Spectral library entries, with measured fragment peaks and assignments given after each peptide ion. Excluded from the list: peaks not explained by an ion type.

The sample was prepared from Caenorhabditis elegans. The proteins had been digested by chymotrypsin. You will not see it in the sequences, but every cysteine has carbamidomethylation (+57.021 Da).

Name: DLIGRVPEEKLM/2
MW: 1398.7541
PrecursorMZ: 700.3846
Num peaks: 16
201.1236 812 a2
229.1184 424 b2
263.1425 154 y2
484.2423 126 PEEK internal
555.3266 304 b5
626.4020 140 a6
654.3949 287 b6
852.4955 244 a8
880.4907 501 b8
981.5372 494 a9
1009.5318 999 b9
1058.5679 206 y9
1137.6274 584 b10
1171.6442 149 y10
1232.7025 467 b11-H2O
1250.7123 610 b11
Assignment confidence: 99%

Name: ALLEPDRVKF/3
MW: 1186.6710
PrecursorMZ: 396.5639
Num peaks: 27
120.0809 149 F immonium
157.1338 580 a2
166.0866 107 y1
185.1287 117 b2
197.1288 29 y3++
199.1808 107 LL-CO internal
213.0875 24 PD internal
215.1395 454 LE-CO internal
227.1759 39 LL internal
243.1344 108 LE internal
277.1557 13 y2-NH3
294.1819 51 y2
369.1893 132 PDR internal
384.2730 62 RVK internal
468.2576 33 PDRV internal
498.2318 12 EPDR internal
499.3004 81 DRVK internal
532.3253 20 y4-NH3
549.3521 147 y4
596.3529 362 PDRVK internal
647.3541 34 y5-NH3
664.3791 122 y5
743.4173 53 y6-H2O
761.4322 999 y6
872.4655 77 y7-H2O
890.4751 75 y7
1003.5602 14 y8
Assignment confidence: 99%